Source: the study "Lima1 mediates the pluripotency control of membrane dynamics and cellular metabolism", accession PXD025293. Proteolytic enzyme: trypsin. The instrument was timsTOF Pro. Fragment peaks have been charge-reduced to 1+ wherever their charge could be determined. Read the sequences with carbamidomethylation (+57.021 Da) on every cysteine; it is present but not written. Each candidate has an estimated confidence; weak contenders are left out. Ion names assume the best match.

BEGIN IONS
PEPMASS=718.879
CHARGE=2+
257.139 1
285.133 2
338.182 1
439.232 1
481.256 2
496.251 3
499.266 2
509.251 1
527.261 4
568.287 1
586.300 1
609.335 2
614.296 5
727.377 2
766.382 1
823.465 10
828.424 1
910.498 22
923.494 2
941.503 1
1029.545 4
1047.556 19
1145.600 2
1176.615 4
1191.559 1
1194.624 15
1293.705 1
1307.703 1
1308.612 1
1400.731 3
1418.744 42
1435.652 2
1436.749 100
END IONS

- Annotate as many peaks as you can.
  496.251  y4
609.335  y5 +I
823.465  y7 +LT
910.498  y8 +S
1047.556  y9 +H
1194.624  y10 +F
1307.703  y11 +I
527.261  b4
614.296  b5 +S
727.377  b6 +L
828.424  b7 +T
941.503  b8 +I
1029.545  y9-H2O
1176.615  y10-H2O
509.251  b4-H2O
923.494  b8-H2O
499.266  a4
586.300  a5
1436.749  p
338.182  int HSL
439.232  int HSLT

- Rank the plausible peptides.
  #1 EIFHSLTISFSR - 99%

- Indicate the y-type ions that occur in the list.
  y4, y5, y7, y8, y9, y10 and y11.

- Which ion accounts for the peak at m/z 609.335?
  The ion at m/z 609.335 is y5, corresponding to the last 5 residues (ISFSR), charge 1+.